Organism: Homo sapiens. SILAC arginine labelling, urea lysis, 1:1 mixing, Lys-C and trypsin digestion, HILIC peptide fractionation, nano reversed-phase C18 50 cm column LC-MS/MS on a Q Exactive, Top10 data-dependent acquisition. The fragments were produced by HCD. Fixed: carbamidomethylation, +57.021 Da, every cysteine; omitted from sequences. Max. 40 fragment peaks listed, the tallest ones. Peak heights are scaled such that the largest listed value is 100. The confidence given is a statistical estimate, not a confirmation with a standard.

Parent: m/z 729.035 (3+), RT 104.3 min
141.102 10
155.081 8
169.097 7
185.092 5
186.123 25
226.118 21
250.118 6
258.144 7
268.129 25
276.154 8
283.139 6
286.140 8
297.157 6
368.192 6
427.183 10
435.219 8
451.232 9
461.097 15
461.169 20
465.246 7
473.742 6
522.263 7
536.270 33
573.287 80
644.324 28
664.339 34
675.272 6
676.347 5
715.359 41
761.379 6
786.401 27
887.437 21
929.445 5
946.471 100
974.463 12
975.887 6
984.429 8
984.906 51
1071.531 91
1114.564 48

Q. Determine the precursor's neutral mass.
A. Taking the proton mass 1.00728 off the m/z and then multiplying by 3 gives 2184.083 Da.

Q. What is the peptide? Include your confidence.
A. GPAPAAGAAPAGGPAPSTAAAPAEEK
Assignment confidence: 99%

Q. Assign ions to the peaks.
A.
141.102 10 int PA-CO
155.081 8 b2
169.097 7 int PA
185.092 5 int PS
186.123 25 ?
226.118 21 b3
250.118 6 ?
258.144 7 y2-H2O
268.129 25 int PST-H2O
276.154 8 y2
283.139 6 int PAGG
286.140 8 int PST
297.157 6 int PAAG
368.192 6 int PAAGA
427.183 10 int PAEE
435.219 8 y9-H2O++
451.232 9 int PAGGPA
461.097 15 ?
461.169 20 ?
465.246 7 b6
473.742 6 ?
522.263 7 b7
536.270 33 y11++
573.287 80 y5
644.324 28 y6
664.339 34 b9
675.272 6 ?
676.347 5 ?
715.359 41 y7
761.379 6 y17++
786.401 27 y8
887.437 21 y9
929.445 5 ?
946.471 100 b13
974.463 12 ?
975.887 6 ?
984.429 8 ?
984.906 51 ?
1071.531 91 y11
1114.564 48 b15

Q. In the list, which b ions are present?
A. b2, b3, b6, b7, b9, b13 and b15.

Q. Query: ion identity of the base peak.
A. m/z 946.471 corresponds to b13, i.e. the first 13 residues (GPAPAAGAAPAGG), charge 1+.

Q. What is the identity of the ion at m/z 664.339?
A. The ion observed at m/z 664.339 is b9. It represents the first 9 residues (GPAPAAGAA), charge 1+.

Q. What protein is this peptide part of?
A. Large ribosomal subunit protein P1 (RPLP1, P05386), residues 67 to 92.